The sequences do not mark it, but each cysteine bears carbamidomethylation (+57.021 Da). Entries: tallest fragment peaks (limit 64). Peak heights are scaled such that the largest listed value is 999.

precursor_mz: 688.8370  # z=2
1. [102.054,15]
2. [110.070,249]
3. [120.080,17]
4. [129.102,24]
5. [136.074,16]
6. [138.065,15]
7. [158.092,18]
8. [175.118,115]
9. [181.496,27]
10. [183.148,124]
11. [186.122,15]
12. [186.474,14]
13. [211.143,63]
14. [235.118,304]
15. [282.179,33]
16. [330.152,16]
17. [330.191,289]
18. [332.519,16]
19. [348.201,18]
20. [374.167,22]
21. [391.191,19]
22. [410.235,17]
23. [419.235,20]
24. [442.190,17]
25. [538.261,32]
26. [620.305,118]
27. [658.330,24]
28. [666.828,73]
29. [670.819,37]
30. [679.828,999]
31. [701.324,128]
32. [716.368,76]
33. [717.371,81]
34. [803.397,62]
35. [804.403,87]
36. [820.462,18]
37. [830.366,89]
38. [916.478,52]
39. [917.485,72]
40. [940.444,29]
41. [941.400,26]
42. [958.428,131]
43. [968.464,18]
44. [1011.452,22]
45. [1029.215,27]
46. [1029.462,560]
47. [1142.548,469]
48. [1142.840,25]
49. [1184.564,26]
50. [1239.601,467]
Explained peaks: 175.118 (y(1) +R), 391.191 (y(3) +SE), 538.261 (y(4) +F), 701.324 (y(5) +Y), 830.366 (y(6) +E), 958.428 (y(7) +Q), 1029.462 (y(8) +A), 1142.548 (y(9) +L), 1239.601 (y(10) +P), 620.305 (y(10)^2), 235.118 (b(2) +HP), 348.201 (b(3) +L), 419.235 (b(4) +A), 158.092 (y(1)-NH3), 374.167 (y(3)-NH3), 941.400 (y(7)-NH3), 1011.452 (y(8)-H2O), 330.191 (b(3)-H2O), 658.330 (b(6)-H2O), 968.464 (b(8)-H2O), 679.828 (precursor-H2O^2), 183.148 (internal PL-CO), 211.143 (internal PL), 282.179 (internal PLA), 102.054 (immonium E), 110.070 (immonium H), 120.080 (immonium F), 136.074 (immonium Y)
Proposed sequence: HPLAQEYFSER, probability 0.99
PTMs: none
Molecular formula: C62H89N17O19
Calculated mass: 1375.6521 Da
Error: +5.4 ppm
Intensity explained: 84%
Backbone bonds with an ion: 9 of 10
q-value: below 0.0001
Protein match: Photosensitized INA-labeled protein PHIL1 (PHIL1, A0A125YLV0)
Species: Toxoplasma gondii
Precursor neutral mass: 1375.659 Da
Order not fixed by the main ion series: S9-E10

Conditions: The origin of the sample is Toxoplasma gondii ME49. Recorded for this sample: strain: ME49; extract: in-gel tryptic digest. The protein sample was treated with trypsin for digestion. Instrument = Orbitrap Eclipse.